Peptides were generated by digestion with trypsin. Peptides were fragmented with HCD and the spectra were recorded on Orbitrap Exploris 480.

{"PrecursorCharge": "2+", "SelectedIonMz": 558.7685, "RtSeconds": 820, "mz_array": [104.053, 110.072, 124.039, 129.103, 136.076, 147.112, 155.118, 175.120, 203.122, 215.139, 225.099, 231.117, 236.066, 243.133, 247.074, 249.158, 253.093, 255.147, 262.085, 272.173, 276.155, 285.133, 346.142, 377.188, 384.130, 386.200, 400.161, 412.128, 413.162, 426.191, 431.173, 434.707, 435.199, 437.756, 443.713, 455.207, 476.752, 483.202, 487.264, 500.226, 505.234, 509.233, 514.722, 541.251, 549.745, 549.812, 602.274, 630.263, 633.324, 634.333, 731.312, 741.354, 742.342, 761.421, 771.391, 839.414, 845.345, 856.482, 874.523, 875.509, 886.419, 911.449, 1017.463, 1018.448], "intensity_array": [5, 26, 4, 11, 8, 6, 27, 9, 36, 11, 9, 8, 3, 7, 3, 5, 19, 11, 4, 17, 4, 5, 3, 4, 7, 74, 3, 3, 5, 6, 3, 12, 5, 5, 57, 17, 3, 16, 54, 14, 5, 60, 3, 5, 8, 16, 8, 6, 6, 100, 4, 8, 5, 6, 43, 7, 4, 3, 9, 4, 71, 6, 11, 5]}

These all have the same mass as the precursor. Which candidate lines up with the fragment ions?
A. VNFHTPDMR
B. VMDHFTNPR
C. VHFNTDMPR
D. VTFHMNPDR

VMDHFTNPR, candidate B.

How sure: firm
What each peak is:
175.120	y1
272.173	y2
487.264	y4
634.333	y5
771.391	y6
386.200	y6^2
886.419	y7
443.713	y7^2
1017.463	y8
509.233	y8^2
231.117	b2
346.142	b3
483.202	b4
731.312	b6
255.147	y2-NH3
434.707	y7-H2O^2
435.199	y7-NH3^2
500.226	y8-H2O^2
203.122	a2
455.207	a4
225.099	DH-CO internal
247.074	MD internal
253.093	DH internal
285.133	HF internal
400.161	DHF internal
104.053	immonium M
110.072	immonium H